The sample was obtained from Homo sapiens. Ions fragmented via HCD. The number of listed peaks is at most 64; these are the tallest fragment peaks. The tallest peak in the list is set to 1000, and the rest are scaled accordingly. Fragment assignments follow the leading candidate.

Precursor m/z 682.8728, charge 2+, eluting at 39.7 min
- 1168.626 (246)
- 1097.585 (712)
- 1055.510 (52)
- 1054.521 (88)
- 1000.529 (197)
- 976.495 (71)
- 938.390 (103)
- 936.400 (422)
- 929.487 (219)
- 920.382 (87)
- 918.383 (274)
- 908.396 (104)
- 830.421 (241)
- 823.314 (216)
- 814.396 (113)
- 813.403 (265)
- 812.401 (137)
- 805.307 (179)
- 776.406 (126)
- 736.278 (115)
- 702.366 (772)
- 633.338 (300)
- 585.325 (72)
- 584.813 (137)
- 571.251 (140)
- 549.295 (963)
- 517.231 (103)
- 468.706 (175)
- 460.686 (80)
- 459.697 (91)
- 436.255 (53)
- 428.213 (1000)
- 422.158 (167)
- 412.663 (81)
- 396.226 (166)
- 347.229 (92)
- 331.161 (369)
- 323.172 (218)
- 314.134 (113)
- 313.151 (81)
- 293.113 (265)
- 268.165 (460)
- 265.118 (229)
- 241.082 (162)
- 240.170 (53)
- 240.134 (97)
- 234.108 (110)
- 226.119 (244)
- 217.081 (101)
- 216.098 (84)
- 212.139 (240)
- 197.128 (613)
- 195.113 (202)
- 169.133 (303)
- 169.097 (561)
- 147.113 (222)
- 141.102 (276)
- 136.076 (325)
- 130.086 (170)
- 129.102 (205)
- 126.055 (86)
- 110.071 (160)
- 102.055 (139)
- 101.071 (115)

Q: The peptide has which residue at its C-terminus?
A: K, lysine.

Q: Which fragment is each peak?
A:
101.071 imm(Q)
102.055 imm(E)
129.102 y1-H2O
130.086 y1-NH3
141.102 internal PA-CO
147.113 y1
169.097 internal PA
169.133 a2
197.128 b2
217.081 internal ES
226.119 internal QP
240.134 internal APA
240.170 a3
268.165 b3
347.229 y3
396.226 internal PAVQ
436.255 b5
549.295 y10^2
584.813 y11^2
633.338 y12^2
702.366 y6
813.403 y7-NH3
830.421 y7
929.487 y8
1000.529 y9
1097.585 y10
1168.626 y11

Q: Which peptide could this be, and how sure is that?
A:
  VPAPAVQPEESLK: 99%

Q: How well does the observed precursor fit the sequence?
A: The error is -2.7 ppm relative to the theoretical m/z of 682.8746.

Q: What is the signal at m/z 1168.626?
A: m/z 1168.626 is identified as y11, representing the last 11 residues (APAVQPEESLK), charge 1+.

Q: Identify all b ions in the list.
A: b2, b3 and b5.